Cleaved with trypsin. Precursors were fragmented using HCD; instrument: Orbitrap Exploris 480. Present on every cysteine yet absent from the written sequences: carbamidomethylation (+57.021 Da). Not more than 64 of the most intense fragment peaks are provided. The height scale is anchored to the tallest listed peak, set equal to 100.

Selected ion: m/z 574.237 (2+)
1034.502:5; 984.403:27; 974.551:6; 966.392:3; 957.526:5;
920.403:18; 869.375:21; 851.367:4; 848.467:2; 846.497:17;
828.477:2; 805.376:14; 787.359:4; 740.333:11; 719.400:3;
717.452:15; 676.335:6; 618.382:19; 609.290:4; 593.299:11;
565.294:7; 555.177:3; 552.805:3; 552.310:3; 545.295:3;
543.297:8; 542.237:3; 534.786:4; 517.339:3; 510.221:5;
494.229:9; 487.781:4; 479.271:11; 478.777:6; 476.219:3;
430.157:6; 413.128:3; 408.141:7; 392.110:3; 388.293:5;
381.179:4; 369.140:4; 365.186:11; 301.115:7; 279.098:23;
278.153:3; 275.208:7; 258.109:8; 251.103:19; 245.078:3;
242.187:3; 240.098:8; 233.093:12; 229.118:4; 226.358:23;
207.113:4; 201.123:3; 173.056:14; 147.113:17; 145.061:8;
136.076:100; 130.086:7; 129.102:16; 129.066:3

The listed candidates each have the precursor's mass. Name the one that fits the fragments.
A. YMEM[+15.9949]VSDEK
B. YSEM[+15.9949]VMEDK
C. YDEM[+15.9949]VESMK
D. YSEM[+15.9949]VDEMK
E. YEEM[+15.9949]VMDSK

Option C.

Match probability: 0.99
Explained peaks: 136.076: imm(Y), 984.403: y8, 279.098: b2, 869.375: y7, 251.103: a2, 920.403: y8-CH4SO, 147.113: y1, 129.102: y1-H2O, 805.376: y7-CH4SO, 740.333: y6, 593.299: y5, 365.186: y3, 494.229: y4, 130.086: y1-NH3, 408.141: b3, 676.335: y6-CH4SO, 851.367: y7-H2O, 229.118: internal-VE, 278.153: y2, 555.177: b4, 476.219: y4-H2O, 392.110: internal-DEM[+15.9949], 245.078: internal-DE, 201.123: internal-VE-CO, 542.237: p-CH4SO²⁺, 966.392: y8-H2O